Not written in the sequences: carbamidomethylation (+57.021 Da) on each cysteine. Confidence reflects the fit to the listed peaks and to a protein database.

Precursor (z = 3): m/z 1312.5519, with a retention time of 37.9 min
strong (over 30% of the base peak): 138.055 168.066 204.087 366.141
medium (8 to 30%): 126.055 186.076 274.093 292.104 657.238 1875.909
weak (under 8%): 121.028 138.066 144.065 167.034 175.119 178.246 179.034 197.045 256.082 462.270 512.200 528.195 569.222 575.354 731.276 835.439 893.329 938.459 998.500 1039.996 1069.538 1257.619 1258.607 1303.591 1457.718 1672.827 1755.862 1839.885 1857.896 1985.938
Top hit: N[+2262.8143]TSISTAYMELSSLR (confidence 0.90)
Chemical formula: C157H259N25O88S
Calculated monoisotopic mass: 3934.6281 Da
Error: +1.5 ppm
Bond coverage: 7 of 14
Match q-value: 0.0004
Organism: Homo sapiens
Precursor neutral mass: 3934.634 Da
Residues whose order the peaks leave open: N1-I4, S5-T6, M9-E10, S12-L14
Labelled peaks:
HexHexNAc	366.14
HexNAc fragment	138.06
HexNAc	204.09
HexNAc-2H2O	168.07
NeuAc-H2O	274.09
HexNAc-H2O	186.08
HexHexNAcNeuAc	657.24
Y1	1875.91
NeuAc	292.10
Y0	1672.83
HexNAc fragment	144.07
Hex2HexNAc	528.20
y11	1257.62
y8	998.50
Y2 2+	1040.00
Y1 2+	938.46
y5	575.35
y7	835.44
HexHexNAcFuc	512.20
y9	1069.54
y1	175.12
y4	462.27

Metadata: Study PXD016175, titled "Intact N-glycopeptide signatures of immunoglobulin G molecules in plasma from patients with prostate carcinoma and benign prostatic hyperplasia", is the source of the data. Sample from Homo sapiens. Sample conditions: material: blood plasma, purified IgG; clinical group: benign prostatic hyperplasia; extract: HILIC N-glycopeptide enrichment. Digestion: trypsin. Instrument used: Orbitrap Fusion Lumos. Fragmentation used: HCD.